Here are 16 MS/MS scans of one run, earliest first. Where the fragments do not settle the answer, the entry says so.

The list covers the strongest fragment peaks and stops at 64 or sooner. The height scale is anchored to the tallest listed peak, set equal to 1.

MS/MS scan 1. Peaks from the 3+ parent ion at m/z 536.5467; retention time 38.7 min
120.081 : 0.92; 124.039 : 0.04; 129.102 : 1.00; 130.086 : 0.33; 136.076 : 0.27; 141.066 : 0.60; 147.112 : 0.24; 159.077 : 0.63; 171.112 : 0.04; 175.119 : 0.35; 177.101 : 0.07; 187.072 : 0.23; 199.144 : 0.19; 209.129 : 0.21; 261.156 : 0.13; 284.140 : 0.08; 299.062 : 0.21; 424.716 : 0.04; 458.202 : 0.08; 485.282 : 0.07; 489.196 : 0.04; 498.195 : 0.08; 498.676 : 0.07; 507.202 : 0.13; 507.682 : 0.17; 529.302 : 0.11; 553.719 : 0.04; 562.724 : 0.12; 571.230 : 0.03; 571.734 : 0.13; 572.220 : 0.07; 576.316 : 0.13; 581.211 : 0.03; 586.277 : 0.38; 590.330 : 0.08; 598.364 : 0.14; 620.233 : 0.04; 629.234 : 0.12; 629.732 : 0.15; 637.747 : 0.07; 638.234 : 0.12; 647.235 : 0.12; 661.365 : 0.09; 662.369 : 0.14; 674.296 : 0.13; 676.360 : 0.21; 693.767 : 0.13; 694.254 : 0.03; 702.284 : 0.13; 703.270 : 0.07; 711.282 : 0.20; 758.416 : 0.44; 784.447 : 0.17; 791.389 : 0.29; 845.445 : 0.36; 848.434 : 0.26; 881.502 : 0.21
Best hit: GEFDEDARYPENK + a calcium ion in place of two protons (+37.947 Da) (site open)
Confidence: weak
Measured neutral mass: 1606.618 Da
Ions assigned: 120.081 imm(F), 129.102 y1-18, 130.086 y1-17, 136.076 imm(Y), 147.112 y1, 159.077 a2, 187.072 b2, 261.156 y2, 458.202 y7^2+, 507.202 y8-17^2+, 571.230 y9-18^2+, 629.234 y10-17^2+, 629.732 y10-17^2+ iso1, 637.747 y10^2+, 702.284 y11-18^2+, 711.282 y11^2+

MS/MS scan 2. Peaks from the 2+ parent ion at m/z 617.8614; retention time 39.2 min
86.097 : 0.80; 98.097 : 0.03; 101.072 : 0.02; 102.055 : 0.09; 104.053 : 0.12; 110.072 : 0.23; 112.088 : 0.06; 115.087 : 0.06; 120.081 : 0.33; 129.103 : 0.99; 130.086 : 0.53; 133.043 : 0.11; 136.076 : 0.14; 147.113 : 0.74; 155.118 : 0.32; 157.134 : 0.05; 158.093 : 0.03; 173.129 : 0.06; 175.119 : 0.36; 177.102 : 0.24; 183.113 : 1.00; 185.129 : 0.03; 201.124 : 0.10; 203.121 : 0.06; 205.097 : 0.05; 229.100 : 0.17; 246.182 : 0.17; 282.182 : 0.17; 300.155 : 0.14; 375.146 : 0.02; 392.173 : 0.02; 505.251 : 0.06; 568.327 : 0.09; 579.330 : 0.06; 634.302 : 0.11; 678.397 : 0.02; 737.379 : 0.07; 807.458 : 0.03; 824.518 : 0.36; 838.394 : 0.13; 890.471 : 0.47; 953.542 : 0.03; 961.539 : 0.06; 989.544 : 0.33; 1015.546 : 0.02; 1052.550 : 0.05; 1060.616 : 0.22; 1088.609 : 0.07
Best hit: (+26.02)-VGVEPRPEVVK
Confidence: very weak
Measured neutral mass: 1233.708 Da
Ions assigned: 98.097 a1, 102.055 imm(E), 112.088 imm(R-17), 129.103 y1-18, 130.086 y1-17, 147.113 y1, 155.118 a2, 183.113 b2, 246.182 y2, 282.182 b3, 579.330 int(PRPEV), 678.397 int(PRPEVV), 890.471 b8, 953.542 y8, 989.544 b9, 1060.616 a10, 1088.609 b10

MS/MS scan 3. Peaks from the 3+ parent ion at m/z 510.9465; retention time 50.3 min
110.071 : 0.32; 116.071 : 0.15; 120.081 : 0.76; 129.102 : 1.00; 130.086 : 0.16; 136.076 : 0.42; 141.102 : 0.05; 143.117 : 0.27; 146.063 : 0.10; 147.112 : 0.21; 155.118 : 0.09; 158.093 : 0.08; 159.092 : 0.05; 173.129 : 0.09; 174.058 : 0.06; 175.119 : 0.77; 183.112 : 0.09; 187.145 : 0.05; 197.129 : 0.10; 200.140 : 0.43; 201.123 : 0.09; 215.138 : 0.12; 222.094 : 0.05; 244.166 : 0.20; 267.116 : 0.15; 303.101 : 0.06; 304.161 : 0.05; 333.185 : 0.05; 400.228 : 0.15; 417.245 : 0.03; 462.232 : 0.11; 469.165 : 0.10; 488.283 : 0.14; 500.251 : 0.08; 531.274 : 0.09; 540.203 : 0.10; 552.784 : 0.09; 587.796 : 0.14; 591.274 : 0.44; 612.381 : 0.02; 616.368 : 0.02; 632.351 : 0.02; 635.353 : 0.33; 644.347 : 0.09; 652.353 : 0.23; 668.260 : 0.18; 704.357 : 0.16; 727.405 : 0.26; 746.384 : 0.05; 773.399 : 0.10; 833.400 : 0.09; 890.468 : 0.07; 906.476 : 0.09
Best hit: NIAKPIIEEQIPK + a calcium ion in place of two protons (+37.947 Da) (site open)
Confidence: weak
Measured neutral mass: 1529.818 Da
Ions assigned: 129.102 y1-18, 130.086 y1-17, 147.112 y1, 200.140 a2, 244.166 y2, 552.784 y9^2+, 587.796 b10^2+, 644.347 b11^2+, 652.353 y11^2+

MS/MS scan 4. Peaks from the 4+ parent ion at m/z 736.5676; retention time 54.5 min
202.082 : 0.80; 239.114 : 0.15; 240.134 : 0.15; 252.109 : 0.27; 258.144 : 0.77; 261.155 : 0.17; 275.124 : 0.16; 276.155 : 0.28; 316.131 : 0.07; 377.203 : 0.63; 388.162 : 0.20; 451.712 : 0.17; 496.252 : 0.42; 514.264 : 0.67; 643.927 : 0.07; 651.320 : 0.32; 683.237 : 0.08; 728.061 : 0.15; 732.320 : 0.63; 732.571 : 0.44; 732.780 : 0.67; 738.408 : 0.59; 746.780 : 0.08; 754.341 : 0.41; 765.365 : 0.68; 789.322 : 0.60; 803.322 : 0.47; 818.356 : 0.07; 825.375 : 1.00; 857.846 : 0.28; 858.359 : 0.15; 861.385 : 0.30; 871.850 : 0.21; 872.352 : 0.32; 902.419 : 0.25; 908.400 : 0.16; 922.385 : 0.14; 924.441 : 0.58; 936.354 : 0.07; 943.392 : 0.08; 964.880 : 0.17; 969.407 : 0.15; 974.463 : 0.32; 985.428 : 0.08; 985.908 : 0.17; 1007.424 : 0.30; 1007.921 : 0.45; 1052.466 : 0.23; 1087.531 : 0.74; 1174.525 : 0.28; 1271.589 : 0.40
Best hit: SNWEAGNTFTC(+57.02)SVLHEGLHNHHTEK + a calcium ion in place of two protons (+37.947 Da) (site open)
Confidence: strong
Measured neutral mass: 2942.241 Da
Ions assigned: 202.082 b2, 258.144 y2-18, 276.155 y2, 377.203 y3, 388.162 b3, 451.712 y7^2+, 496.252 y4-18, 514.264 y4, 651.320 y5, 732.320 precursor-17^4+, 732.571 precursor-17^4+ iso1, 754.341 y19^3+, 765.365 y6, 871.850 b15^2+, 872.352 b15^2+ iso1, 902.419 y7, 936.354 b16^2+, 964.880 b17^2+

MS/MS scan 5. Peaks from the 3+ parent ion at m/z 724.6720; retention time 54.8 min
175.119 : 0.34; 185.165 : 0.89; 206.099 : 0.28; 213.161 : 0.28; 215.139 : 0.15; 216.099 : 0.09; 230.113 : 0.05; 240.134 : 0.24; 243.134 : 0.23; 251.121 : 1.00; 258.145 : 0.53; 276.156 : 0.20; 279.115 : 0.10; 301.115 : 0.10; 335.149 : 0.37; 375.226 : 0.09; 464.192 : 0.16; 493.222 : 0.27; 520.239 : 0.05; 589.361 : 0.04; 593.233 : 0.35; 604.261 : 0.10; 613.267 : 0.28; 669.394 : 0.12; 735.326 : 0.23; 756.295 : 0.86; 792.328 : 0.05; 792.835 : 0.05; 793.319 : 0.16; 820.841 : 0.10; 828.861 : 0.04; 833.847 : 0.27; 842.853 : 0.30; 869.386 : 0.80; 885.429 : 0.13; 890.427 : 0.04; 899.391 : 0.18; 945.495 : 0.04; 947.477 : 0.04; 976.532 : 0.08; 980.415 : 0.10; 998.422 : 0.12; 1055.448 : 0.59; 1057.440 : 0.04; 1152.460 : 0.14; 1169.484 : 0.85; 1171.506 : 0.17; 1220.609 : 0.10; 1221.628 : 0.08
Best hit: LVSQKFEDPAEGEDTLVEK and a calcium ion in place of two protons (+37.947 Da), position not fixed by the fragments
Confidence: weak
Measured neutral mass: 2170.994 Da
Ions assigned: 185.165 a2, 213.161 b2, 258.145 y2-18, 276.156 y2, 375.226 y3, 520.239 int(KFED), 589.361 y5, 604.261 y11-18^2+, 613.267 y11^2+, 792.328 b14^2+, 792.835 b14^2+ iso1, 833.847 b15-18^2+, 842.853 b15^2+, 899.391 b16^2+, 947.477 b8, 980.415 y17^2+, 1057.440 y9

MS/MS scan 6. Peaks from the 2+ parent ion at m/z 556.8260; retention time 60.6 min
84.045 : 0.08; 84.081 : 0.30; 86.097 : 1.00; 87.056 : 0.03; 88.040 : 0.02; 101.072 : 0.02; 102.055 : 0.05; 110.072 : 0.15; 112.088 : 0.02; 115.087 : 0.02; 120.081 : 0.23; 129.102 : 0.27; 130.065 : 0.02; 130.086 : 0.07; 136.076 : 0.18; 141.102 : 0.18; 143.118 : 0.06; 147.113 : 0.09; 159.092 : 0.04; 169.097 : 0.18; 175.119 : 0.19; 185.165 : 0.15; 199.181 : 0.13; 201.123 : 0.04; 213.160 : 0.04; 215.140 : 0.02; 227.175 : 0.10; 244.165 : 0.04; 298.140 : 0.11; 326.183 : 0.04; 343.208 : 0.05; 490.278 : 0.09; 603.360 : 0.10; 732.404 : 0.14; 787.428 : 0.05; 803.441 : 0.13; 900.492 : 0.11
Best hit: IVPAEIFPAR
Confidence: very strong
Modified residues: none | Precursor error: -1.4 ppm | Measured neutral mass: 1111.637 Da | Specificity: one end was not made by the enzyme
Ions assigned: 84.045 imm(E-18), 86.097 imm(L/I), 102.055 imm(E), 112.088 imm(R-17), 120.081 imm(F), 141.102 int(PA-28), 169.097 int(PA), 175.119 y1, 185.165 a2, 213.160 b2, 298.140 int(PAE), 326.183 y3-17, 343.208 y3, 490.278 y4, 603.360 y5, 732.404 y6, 803.441 y7, 900.492 y8

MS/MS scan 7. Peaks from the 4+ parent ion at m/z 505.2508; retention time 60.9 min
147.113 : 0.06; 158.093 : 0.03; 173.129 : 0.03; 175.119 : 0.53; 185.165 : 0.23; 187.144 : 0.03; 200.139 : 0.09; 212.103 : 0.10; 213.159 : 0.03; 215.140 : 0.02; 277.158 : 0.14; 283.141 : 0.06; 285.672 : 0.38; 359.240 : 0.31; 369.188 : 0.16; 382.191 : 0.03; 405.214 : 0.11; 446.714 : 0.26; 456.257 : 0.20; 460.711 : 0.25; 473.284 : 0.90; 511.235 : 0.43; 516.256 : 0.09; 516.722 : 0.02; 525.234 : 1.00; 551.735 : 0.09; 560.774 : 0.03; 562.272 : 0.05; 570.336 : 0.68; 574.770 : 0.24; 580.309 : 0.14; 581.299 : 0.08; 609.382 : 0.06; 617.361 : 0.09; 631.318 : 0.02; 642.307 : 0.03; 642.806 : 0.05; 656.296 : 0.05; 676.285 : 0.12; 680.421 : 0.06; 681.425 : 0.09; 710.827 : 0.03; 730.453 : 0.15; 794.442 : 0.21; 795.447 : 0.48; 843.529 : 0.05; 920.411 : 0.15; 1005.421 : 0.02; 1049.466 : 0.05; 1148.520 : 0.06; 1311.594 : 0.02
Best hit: NIAIGGVQEEVYHPNALR and a potassium ion in place of a proton (+37.956 Da), position not fixed by the fragments
Confidence: weak
Measured neutral mass: 2016.974 Da
Ions assigned: 158.093 y1-17, 175.119 y1, 200.139 a2, 212.103 int(PN), 277.158 y5-17^2+, 283.141 int(PNA), 285.672 y5^2+, 359.240 y3, 456.257 y4-17, 473.284 y4, 570.336 y5, 1049.466 b10, 1311.594 b12

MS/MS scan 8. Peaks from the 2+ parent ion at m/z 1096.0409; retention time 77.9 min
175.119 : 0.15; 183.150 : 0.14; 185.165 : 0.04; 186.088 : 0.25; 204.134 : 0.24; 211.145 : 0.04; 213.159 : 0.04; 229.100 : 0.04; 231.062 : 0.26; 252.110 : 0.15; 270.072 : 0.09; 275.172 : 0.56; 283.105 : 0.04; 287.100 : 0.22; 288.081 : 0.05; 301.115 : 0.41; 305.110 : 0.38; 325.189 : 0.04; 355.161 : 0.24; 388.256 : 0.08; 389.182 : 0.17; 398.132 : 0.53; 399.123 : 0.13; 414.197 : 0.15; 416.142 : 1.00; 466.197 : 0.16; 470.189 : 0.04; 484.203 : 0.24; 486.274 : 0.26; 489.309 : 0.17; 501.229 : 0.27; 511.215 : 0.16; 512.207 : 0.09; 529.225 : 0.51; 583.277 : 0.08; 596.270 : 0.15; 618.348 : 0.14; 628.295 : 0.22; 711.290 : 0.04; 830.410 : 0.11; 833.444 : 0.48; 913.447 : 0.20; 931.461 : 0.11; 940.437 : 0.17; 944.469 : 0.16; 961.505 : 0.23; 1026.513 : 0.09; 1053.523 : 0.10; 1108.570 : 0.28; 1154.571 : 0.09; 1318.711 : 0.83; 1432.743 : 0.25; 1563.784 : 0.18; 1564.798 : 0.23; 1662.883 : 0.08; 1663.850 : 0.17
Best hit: DN(+0.98)GQIVMNPLFQSQETIAGK
Confidence: strong
Modified residues: deamidation on N2 | Precursor error: +2.1 ppm | Measured neutral mass: 2190.067 Da
Ions assigned: 183.150 int(PL-28), 185.165 int(IV-28), 186.088 int(GQ), 204.134 y2, 211.145 int(PL), 213.159 int(IV), 231.062 b2, 270.072 b3-18, 275.172 y3, 288.081 b3, 301.115 int(N(+0.98)GQ), 325.189 int(NPL), 388.256 y4, 398.132 b4-18, 414.197 int(N(+0.98)GQI), 416.142 b4, 486.274 int(PLFQ), 489.309 y5, 501.229 a5, 511.215 b5-18, 512.207 b5-17, 529.225 b5, 618.348 y6, 628.295 b6, 833.444 y8, 944.469 y9-17, 961.505 y9, 1108.570 y10, 1318.711 y12, 1432.743 y13, 1563.784 y14, 1564.798 y14 iso1, 1662.883 y15

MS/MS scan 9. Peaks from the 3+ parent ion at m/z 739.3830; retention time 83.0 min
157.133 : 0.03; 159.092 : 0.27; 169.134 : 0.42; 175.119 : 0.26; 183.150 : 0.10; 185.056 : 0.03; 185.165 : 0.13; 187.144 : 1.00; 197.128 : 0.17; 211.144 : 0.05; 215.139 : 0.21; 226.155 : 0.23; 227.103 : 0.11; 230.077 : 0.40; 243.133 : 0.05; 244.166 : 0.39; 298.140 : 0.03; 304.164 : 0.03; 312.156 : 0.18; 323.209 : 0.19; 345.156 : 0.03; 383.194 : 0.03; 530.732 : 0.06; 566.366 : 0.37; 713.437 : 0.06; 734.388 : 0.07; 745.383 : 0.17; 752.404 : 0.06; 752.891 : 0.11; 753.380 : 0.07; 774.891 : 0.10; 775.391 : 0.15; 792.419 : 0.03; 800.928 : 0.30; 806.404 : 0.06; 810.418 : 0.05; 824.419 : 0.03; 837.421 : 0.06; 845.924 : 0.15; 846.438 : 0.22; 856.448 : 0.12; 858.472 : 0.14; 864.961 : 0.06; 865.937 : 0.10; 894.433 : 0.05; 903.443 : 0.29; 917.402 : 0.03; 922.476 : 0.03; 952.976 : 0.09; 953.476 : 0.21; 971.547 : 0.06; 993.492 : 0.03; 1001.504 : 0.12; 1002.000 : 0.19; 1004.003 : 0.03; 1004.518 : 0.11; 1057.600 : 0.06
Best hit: TLPVDAAPEQVPLLTQNFPK with a potassium ion in place of a proton (+37.956 Da); the site is not settled
Confidence: weak
Measured neutral mass: 2215.127 Da
Ions assigned: 187.144 a2, 197.128 b2-18, 215.139 b2, 226.155 y2-18, 244.166 y2, 312.156 int(PVD), 383.194 int(PVDA), 734.388 y6, 774.891 y13^2+, 775.391 y13^2+ iso1, 810.418 y14^2+, 837.421 y15-17^2+, 845.924 y15^2+, 894.433 y16-18^2+, 903.443 y16^2+, 952.976 y17^2+, 953.476 y17^2+ iso1, 1001.504 y18^2+, 1002.000 y18^2+ iso1, 1057.600 y9

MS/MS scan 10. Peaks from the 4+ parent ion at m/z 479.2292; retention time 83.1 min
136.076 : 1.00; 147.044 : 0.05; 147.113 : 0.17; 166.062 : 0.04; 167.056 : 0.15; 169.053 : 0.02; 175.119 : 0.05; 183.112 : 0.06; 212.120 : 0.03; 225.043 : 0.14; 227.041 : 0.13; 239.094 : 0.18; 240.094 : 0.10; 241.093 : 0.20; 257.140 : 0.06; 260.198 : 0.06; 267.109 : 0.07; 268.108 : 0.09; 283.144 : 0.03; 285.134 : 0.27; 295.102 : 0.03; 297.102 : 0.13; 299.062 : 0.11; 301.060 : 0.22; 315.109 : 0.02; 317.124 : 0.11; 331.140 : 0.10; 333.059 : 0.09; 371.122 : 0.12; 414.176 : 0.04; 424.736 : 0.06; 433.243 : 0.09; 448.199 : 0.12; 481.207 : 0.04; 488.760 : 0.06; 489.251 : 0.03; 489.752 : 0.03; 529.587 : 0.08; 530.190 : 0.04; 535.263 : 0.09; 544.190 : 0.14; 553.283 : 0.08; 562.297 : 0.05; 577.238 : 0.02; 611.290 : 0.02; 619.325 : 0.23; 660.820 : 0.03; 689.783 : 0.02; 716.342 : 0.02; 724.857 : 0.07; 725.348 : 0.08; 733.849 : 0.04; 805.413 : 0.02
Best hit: YFHEVDEELINNLIK with a calcium ion in place of two protons (+37.947 Da) (unlocalised)
Confidence: strong
Measured neutral mass: 1912.888 Da
Ions assigned: 136.076 imm(Y), 147.113 y1, 260.198 y2, 283.144 a2, 414.176 int(FHE), 448.199 b3, 481.207 int(HEVD), 535.263 y13^3+, 544.190 b8^2+, 553.283 y9-18^2+, 562.297 y9^2+, 577.238 b4, 611.290 y10-17^2+, 660.820 y11-17^2+, 724.857 y12-18^2+, 725.348 y12-17^2+, 733.849 y12^2+

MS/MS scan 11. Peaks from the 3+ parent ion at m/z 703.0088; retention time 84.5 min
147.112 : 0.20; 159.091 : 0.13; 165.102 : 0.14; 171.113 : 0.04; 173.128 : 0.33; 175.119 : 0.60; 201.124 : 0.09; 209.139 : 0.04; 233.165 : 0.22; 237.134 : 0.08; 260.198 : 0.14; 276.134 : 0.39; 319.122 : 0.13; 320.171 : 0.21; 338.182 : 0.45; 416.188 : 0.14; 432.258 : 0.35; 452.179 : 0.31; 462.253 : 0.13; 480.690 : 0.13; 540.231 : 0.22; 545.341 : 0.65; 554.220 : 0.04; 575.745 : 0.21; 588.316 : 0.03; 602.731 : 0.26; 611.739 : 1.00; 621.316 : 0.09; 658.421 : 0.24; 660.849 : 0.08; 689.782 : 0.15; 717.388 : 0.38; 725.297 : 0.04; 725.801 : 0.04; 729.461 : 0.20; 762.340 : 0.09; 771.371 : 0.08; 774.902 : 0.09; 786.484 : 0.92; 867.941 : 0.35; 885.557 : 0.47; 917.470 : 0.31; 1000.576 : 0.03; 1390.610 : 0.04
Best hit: SIHVEPSDGFDVGAILSVAR plus a calcium ion in place of two protons (+37.947 Da), site not determined
Confidence: strong
Measured neutral mass: 2106.005 Da
Ions assigned: 171.113 int(VA), 173.128 a2, 175.119 y1, 201.124 b2, 209.139 int(HV-28), 237.134 int(HV), 320.171 b3-18, 338.182 b3, 432.258 y4, 452.179 b8^2+, 480.690 b9^2+, 545.341 y5, 554.220 b10^2+, 602.731 b11-18^2+, 611.739 b11^2+, 658.421 y6, 689.782 b13^2+, 725.297 b14^2+, 725.801 b14^2+ iso1, 729.461 y7, 771.371 y15^2+, 786.484 y8, 885.557 y9, 1000.576 y10

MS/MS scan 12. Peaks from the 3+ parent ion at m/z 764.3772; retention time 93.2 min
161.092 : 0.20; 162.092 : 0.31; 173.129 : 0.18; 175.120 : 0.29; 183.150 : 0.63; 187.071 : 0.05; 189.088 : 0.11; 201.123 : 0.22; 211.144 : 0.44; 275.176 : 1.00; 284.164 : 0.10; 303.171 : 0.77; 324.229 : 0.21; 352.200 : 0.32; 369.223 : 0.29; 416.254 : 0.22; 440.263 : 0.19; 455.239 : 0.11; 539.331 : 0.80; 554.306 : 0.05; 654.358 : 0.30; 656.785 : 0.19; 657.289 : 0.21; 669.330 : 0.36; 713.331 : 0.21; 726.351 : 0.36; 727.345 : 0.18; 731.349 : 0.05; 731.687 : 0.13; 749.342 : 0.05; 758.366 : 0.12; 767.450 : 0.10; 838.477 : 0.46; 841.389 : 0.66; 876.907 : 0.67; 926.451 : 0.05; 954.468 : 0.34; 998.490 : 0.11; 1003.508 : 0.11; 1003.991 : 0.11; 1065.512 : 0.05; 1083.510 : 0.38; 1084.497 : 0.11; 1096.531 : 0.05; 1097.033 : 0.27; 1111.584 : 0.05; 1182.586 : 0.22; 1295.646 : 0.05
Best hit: unknown
Measured neutral mass: 2290.110 Da

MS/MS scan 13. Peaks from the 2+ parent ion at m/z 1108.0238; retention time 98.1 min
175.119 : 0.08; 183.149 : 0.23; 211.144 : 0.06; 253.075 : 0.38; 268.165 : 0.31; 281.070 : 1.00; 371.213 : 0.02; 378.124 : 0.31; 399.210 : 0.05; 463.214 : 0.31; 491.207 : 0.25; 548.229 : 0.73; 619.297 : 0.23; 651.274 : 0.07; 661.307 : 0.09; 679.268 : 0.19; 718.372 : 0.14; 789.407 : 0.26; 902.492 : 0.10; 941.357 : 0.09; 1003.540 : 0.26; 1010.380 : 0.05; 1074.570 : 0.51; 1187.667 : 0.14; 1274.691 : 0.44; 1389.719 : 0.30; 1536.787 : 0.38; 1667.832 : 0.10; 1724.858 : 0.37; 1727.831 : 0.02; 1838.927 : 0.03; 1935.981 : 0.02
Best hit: C(+39.99)HPLGMFDSIATLAVAQNMR
Confidence: moderate
Measured neutral mass: 2214.033 Da
Ions assigned: 175.119 y1, 183.149 int(PL-28), 211.144 int(PL), 253.075 a2, 268.165 int(PLG), 281.070 b2, 378.124 b3, 399.210 int(PLGM), 463.214 a4, 491.207 b4, 548.229 b5, 619.297 y5, 651.274 a6, 661.307 int(PLGMFD), 679.268 b6, 718.372 y6, 789.407 y7, 902.492 y8, 941.357 b8, 1003.540 y9, 1010.380 b9-18, 1074.570 y10, 1187.667 y11, 1274.691 y12, 1389.719 y13, 1536.787 y14, 1667.832 y15, 1724.858 y16

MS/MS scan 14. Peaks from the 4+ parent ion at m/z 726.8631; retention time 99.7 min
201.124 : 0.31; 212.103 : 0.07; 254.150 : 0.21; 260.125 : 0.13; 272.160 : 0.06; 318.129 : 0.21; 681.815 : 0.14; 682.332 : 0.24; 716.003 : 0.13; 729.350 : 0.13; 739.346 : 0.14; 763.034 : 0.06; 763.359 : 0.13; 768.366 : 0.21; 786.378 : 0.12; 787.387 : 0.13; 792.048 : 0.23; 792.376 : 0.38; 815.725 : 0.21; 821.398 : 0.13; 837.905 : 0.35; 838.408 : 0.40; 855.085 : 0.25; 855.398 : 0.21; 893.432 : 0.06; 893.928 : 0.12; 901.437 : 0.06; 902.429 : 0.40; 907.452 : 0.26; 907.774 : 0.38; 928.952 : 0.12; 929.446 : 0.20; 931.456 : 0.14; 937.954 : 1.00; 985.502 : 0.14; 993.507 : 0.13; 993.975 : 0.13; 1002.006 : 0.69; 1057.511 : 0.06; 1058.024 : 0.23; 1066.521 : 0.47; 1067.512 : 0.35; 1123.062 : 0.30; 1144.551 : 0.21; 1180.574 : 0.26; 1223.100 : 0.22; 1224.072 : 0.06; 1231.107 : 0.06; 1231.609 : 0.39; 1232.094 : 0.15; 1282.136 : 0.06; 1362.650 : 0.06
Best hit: LASATTDLEKAEAQIGVEVHSAINAALSG and a calcium ion in place of two protons (+37.947 Da), position not fixed by the fragments
Confidence: weak
Measured neutral mass: 2903.423 Da
Ions assigned: 201.124 int(LS), 254.150 b3-18, 260.125 int(SAT), 272.160 b3, 318.129 int(TTD), 681.815 y14^2+, 729.350 y15-18^2+, 787.387 y23^3+, 837.905 y17^2+, 838.408 y17^2+ iso1, 893.432 y18-18^2+, 893.928 y18-17^2+, 902.429 b9, 907.452 y27^3+, 928.952 y19-18^2+, 929.446 y19-17^2+, 937.954 y19^2+, 1002.006 y20^2+, 1057.511 y21-18^2+, 1058.024 y21-17^2+, 1066.521 y21^2+, 1123.062 y22^2+, 1180.574 y23^2+, 1231.107 y24^2+, 1362.650 y14

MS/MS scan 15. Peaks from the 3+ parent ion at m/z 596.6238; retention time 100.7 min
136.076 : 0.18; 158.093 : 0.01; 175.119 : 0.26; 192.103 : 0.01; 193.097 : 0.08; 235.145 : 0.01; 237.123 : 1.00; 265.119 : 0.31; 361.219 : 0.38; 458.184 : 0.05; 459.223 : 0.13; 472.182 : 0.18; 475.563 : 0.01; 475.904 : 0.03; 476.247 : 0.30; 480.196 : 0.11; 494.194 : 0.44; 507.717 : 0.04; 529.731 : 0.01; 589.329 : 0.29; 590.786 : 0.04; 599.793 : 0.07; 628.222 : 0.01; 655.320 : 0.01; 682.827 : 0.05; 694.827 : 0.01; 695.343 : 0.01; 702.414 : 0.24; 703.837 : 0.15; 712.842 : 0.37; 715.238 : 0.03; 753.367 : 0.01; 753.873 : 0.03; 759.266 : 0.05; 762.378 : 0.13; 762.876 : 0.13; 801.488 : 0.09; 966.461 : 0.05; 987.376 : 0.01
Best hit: TYVPEMVEVLIDSVR with a calcium ion in place of two protons (+37.947 Da) (unlocalised)
Confidence: strong
Measured neutral mass: 1786.850 Da
Ions assigned: 136.076 imm(Y), 158.093 y1-17, 175.119 y1, 237.123 a2, 265.119 b2, 361.219 y3, 459.223 y4-17, 475.563 y12^3+, 476.247 y4, 589.329 y5, 628.222 b5, 702.414 y6, 703.837 y12-18^2+, 712.842 y12^2+, 753.367 y13-18^2+, 759.266 b6, 762.378 y13^2+, 762.876 y13^2+ iso1, 801.488 y7, 987.376 b8

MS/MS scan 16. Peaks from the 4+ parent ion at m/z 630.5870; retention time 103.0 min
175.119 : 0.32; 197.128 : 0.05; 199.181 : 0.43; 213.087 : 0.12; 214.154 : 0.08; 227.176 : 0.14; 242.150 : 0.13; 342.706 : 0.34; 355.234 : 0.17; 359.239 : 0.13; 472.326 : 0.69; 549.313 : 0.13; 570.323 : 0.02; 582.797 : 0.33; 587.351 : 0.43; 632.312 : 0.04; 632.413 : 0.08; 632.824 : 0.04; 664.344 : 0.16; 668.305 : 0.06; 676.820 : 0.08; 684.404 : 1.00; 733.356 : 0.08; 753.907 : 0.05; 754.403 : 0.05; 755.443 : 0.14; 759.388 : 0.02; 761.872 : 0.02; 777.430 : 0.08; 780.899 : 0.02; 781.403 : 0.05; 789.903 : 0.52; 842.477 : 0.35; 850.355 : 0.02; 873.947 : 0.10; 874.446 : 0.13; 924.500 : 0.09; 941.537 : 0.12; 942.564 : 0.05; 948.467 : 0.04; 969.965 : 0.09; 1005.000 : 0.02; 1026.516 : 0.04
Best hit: ILQLLSETVEVLSDVSAPDLALR with a calcium ion in place of two protons (+37.947 Da) (unlocalised)
Confidence: strong
Measured neutral mass: 2518.319 Da
Ions assigned: 175.119 y1, 199.181 a2, 213.087 int(PD), 214.154 int(LQ-28), 227.176 b2, 242.150 int(LQ), 342.706 y6^2+, 355.234 b3, 359.239 y3, 472.326 y4, 570.323 y5-17, 587.351 y5, 684.404 y6, 755.443 y7, 761.872 y14^2+, 842.477 y8, 941.537 y9, 969.965 y18^2+, 1026.516 y19^2+

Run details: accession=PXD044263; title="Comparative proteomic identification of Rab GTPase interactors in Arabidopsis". The specimen is from Arabidopsis thaliana. Sample conditions: strain: Col-0; material: roots; treatment: naphthyl acetic acid; dose: 5 µM; time: 3 days after treatment (17 days growth); medium: 0.3x Murashige and Skoog, 1% sucrose, liquid; extract: anti-GFP co-immunoprecipitation of crosslinked microsomes. The protease here was trypsin. For these measurements the instrument was Q Exactive.